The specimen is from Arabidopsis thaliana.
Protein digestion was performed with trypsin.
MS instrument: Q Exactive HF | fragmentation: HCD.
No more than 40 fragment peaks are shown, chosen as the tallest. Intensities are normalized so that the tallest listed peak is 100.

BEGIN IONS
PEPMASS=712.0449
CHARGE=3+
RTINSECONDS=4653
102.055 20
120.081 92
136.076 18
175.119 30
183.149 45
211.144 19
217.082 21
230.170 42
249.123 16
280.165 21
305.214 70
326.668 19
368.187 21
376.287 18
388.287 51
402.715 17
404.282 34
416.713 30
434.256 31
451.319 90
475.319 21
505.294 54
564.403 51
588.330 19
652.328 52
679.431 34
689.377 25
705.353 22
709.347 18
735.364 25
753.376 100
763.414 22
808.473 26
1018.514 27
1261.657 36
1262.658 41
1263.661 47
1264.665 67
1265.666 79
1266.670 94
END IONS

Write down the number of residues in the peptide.
It has 13 residues.

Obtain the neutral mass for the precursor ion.
Using (m/z − 1.00728) × 3, the mass is 2133.113 Da.

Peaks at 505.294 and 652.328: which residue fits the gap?
Spacing 147.034 -> methionine (M) with oxidation, residue mass 147.035.

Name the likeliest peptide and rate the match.
(tmtpro)-EAM(ox)TPLSEFEDK(tmtpro)L, probability 0.99

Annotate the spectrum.
b_4 (753.376); imm F (120.081); b_9-CH4SO M+3 (1265.666); whole tag (305.214); b_9-CH4SO M+2 (1264.665); b_2 (505.294); b_3 (652.328); y_2 (564.403); b_9-CH4SO M+1 (1263.661); b_9-CH4SO (1262.658); y_3 (679.431); b_1 (434.256); y_4 (808.473); b_4-CH4SO (689.377); b_4-H2O (735.364); imm E (102.055); b_3-CH4SO (588.330)